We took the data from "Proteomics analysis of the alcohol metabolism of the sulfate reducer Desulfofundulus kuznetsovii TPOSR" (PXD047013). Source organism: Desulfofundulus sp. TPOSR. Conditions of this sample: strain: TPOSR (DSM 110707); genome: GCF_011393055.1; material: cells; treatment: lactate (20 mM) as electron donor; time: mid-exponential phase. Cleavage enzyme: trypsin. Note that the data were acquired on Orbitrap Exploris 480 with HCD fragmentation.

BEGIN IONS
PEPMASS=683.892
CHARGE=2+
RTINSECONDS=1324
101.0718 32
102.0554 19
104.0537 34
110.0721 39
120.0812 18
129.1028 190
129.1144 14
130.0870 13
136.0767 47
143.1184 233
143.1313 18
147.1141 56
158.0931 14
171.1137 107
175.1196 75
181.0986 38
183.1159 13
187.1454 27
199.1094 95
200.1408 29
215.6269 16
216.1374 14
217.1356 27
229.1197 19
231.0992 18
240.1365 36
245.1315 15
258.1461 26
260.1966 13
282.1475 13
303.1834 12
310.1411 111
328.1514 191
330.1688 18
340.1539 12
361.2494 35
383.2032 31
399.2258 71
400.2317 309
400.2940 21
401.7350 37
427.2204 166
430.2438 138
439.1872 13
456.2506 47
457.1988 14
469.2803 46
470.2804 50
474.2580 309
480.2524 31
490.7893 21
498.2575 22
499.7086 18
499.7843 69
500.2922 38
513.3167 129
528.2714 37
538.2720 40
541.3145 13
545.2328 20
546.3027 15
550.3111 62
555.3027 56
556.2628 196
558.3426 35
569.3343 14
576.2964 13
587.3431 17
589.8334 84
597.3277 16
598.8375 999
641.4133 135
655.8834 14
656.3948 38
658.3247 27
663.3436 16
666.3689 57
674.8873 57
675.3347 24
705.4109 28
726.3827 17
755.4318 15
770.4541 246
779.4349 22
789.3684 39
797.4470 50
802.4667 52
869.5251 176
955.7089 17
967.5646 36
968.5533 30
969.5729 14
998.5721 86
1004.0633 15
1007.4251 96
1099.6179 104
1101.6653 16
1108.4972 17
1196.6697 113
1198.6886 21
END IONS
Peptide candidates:
- GLPTEVEKIPGAR - confident
Theoretical neutral mass: 1365.7616 Da
Bonds covered: 10 of 12
From protein: 4-hydroxy-tetrahydrodipicolinate reductase (dapB, A0A1M6B6A5)
Location: 170-182
Termini: one end was not made by the enzyme
Fragment annotation: 102.06 is imm. E | 129.11 is imm. R | 143.12 is a2 | 158.09 is y1-NH3 | 171.11 is b2 | 175.12 is y1 | 181.10 is int(PT-H2O) | 199.11 is int(PT) | 229.12 is int(EV) | 231.10 is int(TE) | 240.14 is int(EK-H2O) | 258.15 is int(EK) | 303.18 is y3 | 310.14 is int(PTE-H2O) | 328.15 is int(PTE) | 330.17 is int(TEV) | 383.20 is y4-NH3 | 400.23 is y4 | 427.22 is int(PTEV) | 480.25 is b5-H2O | 498.26 is b5 | 499.78 is y9++ | 513.32 is y5 | 550.31 is y10++ | 556.26 is int(PTEVE) | 569.33 is a6 | 589.83 is y11-H2O++ | 597.33 is b6 | 598.84 is y11++ | 641.41 is y6 | 674.89 is prec-H2O++ | 770.45 is y7 | 869.53 is y8 | 998.57 is y9 | 1099.62 is y10 | 1196.67 is y11